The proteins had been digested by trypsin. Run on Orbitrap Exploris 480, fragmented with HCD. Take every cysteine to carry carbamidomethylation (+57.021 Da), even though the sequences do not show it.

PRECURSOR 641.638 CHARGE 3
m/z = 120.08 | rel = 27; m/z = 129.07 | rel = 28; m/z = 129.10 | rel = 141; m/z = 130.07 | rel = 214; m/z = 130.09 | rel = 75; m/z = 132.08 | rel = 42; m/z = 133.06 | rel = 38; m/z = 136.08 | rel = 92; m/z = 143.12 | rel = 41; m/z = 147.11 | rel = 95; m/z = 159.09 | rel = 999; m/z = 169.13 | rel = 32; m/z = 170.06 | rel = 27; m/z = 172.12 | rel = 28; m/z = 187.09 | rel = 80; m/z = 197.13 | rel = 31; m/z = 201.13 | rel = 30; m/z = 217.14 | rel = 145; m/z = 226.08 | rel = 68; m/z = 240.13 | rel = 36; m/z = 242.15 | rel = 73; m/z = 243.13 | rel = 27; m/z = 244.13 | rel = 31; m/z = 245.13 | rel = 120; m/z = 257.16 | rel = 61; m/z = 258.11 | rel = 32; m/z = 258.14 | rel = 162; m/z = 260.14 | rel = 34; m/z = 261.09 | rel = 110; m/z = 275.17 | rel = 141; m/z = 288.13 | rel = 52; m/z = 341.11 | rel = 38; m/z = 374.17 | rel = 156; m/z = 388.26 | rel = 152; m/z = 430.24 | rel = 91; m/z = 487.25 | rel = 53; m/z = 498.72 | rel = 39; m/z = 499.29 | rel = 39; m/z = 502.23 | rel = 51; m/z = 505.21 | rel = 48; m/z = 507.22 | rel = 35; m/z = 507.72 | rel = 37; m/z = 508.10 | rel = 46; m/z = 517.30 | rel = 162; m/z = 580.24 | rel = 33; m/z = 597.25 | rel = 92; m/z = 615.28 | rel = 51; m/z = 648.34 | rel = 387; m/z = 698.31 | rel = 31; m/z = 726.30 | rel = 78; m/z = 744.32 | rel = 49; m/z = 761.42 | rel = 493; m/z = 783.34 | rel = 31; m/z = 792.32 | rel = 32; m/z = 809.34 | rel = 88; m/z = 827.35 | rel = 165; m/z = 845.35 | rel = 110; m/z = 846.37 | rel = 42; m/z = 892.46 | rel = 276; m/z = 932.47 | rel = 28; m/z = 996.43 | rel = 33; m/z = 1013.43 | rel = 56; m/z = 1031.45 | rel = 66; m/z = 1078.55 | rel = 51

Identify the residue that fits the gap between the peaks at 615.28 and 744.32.
The spacing of 129.04 matches glutamate (E), whose residue mass is 129.04.

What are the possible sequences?
ENDKQETWMLMELQK - 99%

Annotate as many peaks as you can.
y1: 147.11
y2: 275.17
y3: 388.26
y4: 517.30
y5: 648.34
y6: 761.42
y7: 892.46
y8: 1078.55
b5: 615.28
b6: 744.32
b7: 845.35
b8: 1031.45
y1-H2O: 129.10
y1-NH3: 130.09
y2-H2O: 257.16
y2-NH3: 258.14
y4-H2O: 499.29
b2-H2O: 226.08
b3-H2O: 341.11
b5-H2O: 597.25
b6-H2O: 726.30
b7-H2O: 827.35
b8-H2O: 1013.43
b8-H2O(2+): 507.22
b8-NH3(2+): 507.72
internal ML-CO: 217.14
internal LQ: 242.15
internal EL: 243.13
internal DK: 244.13
internal ML: 245.13
internal TW-CO: 260.14
internal ME: 261.09
internal TW: 288.13
internal LME: 374.17
internal KQET: 487.25
internal MELQ: 502.23
internal MLME: 505.21
imm W: 159.09

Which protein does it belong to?
Desmoplakin (DSP, P15924), residues 660 to 674.